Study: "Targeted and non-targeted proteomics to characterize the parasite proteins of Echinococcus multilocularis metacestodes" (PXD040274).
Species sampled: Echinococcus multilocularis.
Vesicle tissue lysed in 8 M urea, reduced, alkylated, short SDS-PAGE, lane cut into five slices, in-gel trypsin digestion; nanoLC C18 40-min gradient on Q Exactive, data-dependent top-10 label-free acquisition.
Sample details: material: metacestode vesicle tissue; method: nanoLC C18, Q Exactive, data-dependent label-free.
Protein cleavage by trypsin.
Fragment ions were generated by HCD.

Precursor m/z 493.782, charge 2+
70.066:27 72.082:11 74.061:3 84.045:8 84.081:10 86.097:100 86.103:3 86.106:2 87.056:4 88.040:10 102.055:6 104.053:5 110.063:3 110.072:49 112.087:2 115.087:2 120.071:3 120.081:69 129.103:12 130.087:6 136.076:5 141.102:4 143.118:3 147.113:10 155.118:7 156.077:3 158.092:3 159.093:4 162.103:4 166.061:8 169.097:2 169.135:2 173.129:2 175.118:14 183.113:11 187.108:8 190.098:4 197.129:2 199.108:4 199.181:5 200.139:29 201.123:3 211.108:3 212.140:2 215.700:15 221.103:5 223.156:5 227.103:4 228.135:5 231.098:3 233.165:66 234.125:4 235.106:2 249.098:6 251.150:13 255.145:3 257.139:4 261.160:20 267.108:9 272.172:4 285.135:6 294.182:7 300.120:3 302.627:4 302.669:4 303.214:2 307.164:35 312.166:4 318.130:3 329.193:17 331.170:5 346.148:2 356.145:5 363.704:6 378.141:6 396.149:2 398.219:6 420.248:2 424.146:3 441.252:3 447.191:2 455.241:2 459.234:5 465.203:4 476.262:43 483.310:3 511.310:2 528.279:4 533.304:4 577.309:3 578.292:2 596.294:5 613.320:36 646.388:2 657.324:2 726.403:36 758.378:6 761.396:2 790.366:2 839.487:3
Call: FIIHFGPR - very high, 99%
PTMs: none | Formula: C49H71N13O9 | Cleavages seen: 7 of 7 | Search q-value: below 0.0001 | Residues the ladder does not order: none
Interpreted peaks: {"P immonium": 70.066, "L/I immonium": 86.097, "H immonium": 110.072, "R-NH3 immonium": 112.087, "F immonium": 120.081, "y1-NH3": 158.092, "y1": 175.118, "internal IH-CO": 223.156, "a2": 233.165, "internal IH": 251.150, "y2-NH3": 255.145, "internal HF-CO": 257.139, "b2": 261.160, "y2": 272.172, "internal HF": 285.135, "y5++": 307.164, "y3-NH3": 312.166, "y3": 329.193, "y6++": 363.704, "internal IHF": 398.219, "y7++": 420.248, "internal IHFG": 455.241, "y4-NH3": 459.234, "y4": 476.262, "y5-NH3": 596.294, "y5": 613.320, "y6": 726.403, "y7": 839.487}